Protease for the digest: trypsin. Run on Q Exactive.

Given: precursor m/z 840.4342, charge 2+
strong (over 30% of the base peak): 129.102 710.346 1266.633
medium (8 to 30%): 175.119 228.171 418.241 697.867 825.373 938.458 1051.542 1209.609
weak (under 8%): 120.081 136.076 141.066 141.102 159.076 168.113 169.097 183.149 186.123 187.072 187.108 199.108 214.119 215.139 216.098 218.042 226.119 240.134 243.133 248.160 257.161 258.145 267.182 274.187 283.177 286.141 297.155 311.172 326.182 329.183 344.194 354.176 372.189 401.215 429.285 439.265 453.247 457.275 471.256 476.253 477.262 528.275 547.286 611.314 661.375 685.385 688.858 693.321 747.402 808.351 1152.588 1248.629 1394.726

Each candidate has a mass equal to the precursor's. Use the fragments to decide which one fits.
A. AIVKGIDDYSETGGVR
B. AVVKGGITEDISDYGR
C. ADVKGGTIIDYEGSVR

Best fit: C

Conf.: high, 99%
Assignments: 1266.633 is y12; 710.346 is y6; 938.458 is y8; 825.373 is y7; 418.241 is y4; 697.867 is y13++; 1209.609 is y11; 228.171 is VK internal; 1051.542 is y9; 175.119 is y1; 1152.588 is y10; 1394.726 is y13; 187.072 is b2; 1248.629 is y12-H2O; 747.402 is y14++; 471.256 is b5; 547.286 is y5; 215.139 is TI internal; 136.076 is Imm-Y; 286.141 is b3; 688.858 is y13-H2O++; 344.194 is y3-NH3; 329.183 is GGTI internal; 187.108 is SV internal; 453.247 is b5-H2O; 169.097 is SV-H2O internal; 186.123 is KG internal; 159.076 is a2; 528.275 is b6; 611.314 is b7-H2O; 257.161 is y2-NH3; 693.321 is y6-NH3; 216.098 is GGT internal; 258.145 is a3; 808.351 is y7-NH3; 274.187 is y2; 401.215 is y4-NH3